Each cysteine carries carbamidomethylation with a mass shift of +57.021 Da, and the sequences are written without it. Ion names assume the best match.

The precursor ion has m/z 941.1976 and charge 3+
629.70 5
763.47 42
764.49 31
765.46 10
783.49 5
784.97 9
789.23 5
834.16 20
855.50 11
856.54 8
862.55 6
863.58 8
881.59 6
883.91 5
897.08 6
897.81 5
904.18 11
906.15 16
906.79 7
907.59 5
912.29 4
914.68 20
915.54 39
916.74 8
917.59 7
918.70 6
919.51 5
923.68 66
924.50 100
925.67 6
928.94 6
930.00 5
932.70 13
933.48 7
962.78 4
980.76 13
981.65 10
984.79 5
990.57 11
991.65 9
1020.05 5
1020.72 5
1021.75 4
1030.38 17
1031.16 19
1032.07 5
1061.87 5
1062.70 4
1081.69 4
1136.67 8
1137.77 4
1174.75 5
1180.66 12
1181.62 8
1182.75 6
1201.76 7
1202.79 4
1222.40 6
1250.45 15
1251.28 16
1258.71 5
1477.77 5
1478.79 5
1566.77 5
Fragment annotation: y7 at 763.47 | y8 +V at 862.55 | y10 +GA at 990.57 | b10 at 855.50 | b13 +PAL at 1136.67 | b14 +N at 1250.45 | b17 +GVA at 1477.77 | b23²⁺ at 980.76 | b24²⁺ +V at 1030.38 | y9-H2O at 915.54 | a11 at 924.50 | b10 M+1 at 856.54 | y9-H2O M+1 at 916.74 | y10 M+1 at 991.65 | b13 M+1 at 1137.77 | b17 M+1 at 1478.79
Putative peptide: PASTPAAASTPALNGVASPVAGAVPPIALPR
ID confidence: 0.90
Modifications: none | Chemical formula: C126H209N35O38 | Calculated mass: 2820.5498 Da | Precursor mass error: +7.5 ppm | Explained intensity: 41% | From protein: ribose-phosphate diphosphokinase (CHLRE_08g378850v5, A0A2K3DHX3) | Residues: 37-67 | Organism: Chlamydomonas reinhardtii

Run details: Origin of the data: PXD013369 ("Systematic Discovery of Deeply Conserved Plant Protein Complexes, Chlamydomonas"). This one is from Chlamydomonas reinhardtii. Sample conditions: run type: fraction series; strain: UTEX 2337 (cell wall-less); material: whole cells; extract: nuclear extract (CelLytic PN kit); method: size exclusion fractionation (BioSep-SEC-s4000), Orbitrap Fusion; fraction: 14. The protein sample was treated with trypsin for digestion. The fragment scans are low resolution (about ±0.5 m/z).